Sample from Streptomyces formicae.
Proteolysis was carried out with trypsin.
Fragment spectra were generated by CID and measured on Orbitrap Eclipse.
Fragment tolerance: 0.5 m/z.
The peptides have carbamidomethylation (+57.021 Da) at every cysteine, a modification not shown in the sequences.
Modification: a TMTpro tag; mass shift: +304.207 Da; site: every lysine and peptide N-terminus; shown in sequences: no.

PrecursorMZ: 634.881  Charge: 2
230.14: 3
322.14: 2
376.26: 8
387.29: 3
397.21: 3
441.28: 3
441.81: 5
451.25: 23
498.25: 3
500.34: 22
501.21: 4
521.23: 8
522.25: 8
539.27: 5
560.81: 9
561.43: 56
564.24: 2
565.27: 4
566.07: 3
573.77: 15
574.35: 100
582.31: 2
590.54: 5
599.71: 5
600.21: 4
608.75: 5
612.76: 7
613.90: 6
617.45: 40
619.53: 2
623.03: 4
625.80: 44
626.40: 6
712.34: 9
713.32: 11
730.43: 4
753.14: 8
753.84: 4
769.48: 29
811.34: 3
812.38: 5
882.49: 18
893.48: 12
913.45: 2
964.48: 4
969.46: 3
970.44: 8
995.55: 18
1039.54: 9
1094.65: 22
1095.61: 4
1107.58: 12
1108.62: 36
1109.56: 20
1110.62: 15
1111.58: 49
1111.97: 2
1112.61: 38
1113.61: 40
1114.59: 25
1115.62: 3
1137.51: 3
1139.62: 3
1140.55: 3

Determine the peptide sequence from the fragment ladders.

The neutral mass is 1267.747 Da for the 2+ precursor at m/z 634.881.

We read the y series from the C-terminus, starting from water plus a proton (19.018):
y 387.29: +368.27 = residues left unassigned
y 500.34: +113.05 = L/I
y 730.43: +230.09 = possibly D + D, or E + T, or M + V (order not shown)
y 893.48: +163.05 = Y
From the last y ion to the whole peptide (MH+): 375.27 = A with the terminal +304.21

b series, reading in from the N-terminus, initial value a proton (1.007):
b1 376.26: +375.25 = A with the terminal +304.21
b2 539.27: +163.01 = Y
b4 769.48: +230.21 = possibly D + D, or E + T, or M + V (order not shown)
b5 882.49: +113.01 = L/I
b6 995.55: +113.06 = L/I
b7 1094.65: +99.10 = V
(MH+ - H2O) less the final b ion: 156.09 = R

The steps fix AY<gap 230.21>LLVR, where a mass stands for residues that they leave open. L = Leu or Ile.

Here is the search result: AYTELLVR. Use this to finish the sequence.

Gap 230.21 -> TE (230.090)
Total: 1267.746 Da calculated, 1267.747 Da from the precursor.

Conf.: 0.99
Fragment assignments:
387.29 → y3
500.34 → y4
730.43 → y6
893.48 → y7
376.26 → b1
539.27 → b2
769.48 → b4
882.49 → b5
995.55 → b6
1094.65 → b7
712.34 → y6-H2O
713.32 → y6-NH3
521.23 → b2-H2O
625.80 → parent-H2O++
501.21 → y4 M+1
1095.61 → b7 M+1